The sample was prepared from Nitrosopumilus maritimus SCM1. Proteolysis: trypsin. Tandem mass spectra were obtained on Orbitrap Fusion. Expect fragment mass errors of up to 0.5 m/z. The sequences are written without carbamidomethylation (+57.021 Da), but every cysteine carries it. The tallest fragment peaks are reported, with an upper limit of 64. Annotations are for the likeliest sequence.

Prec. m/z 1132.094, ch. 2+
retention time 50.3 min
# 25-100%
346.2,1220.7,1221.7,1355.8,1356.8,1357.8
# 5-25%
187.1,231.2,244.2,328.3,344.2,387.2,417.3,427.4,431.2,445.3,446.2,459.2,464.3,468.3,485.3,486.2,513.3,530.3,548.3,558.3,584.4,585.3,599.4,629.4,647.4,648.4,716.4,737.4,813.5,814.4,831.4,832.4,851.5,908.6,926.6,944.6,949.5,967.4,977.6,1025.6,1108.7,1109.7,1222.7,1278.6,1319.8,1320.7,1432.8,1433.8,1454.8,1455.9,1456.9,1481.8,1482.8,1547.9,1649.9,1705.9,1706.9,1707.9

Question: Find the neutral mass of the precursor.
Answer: 2262.173 Da; that is (m/z − 1.00728) times 2.

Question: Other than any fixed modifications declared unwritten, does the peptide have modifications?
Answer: No modifications to list.

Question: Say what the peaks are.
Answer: y2 +PK = 244.2; y4 +GY = 464.3; y6 +CI = 737.4; y8 +VL = 949.5; y11 +PSS = 1220.7; y12 +V = 1319.8; y13 +L = 1432.8; y14 +D = 1547.9; y16 +GT = 1705.9; b2 +VM = 231.2; b3 +D = 346.2; b4 +V = 445.3; b5 +I = 558.3; b7 +GT = 716.4; b8 +D = 831.4; b9 +L = 944.6; b3-H2O = 328.3; b4-H2O = 427.4; b8-H2O = 813.5; b9-H2O = 926.6; b10-H2O = 1025.6; a4 = 417.3; a5 = 530.3; y11 13C = 1221.7; y12 13C = 1320.7; y13 13C = 1433.8; y16 13C = 1706.9

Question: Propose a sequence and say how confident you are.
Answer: VMDVIGTDLVPSSVLCIGYPK (99%)

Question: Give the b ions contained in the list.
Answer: b2, b3, b4, b5, b7, b8 and b9.

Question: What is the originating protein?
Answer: Nitroreductase (Nmar_0709, A9A4B6), residues 176 to 196.

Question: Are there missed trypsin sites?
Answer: Zero.

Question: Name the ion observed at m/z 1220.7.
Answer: The m/z 1220.7 peak is y11, meaning the last 11 residues (PSSVLCIGYPK), charge 1+.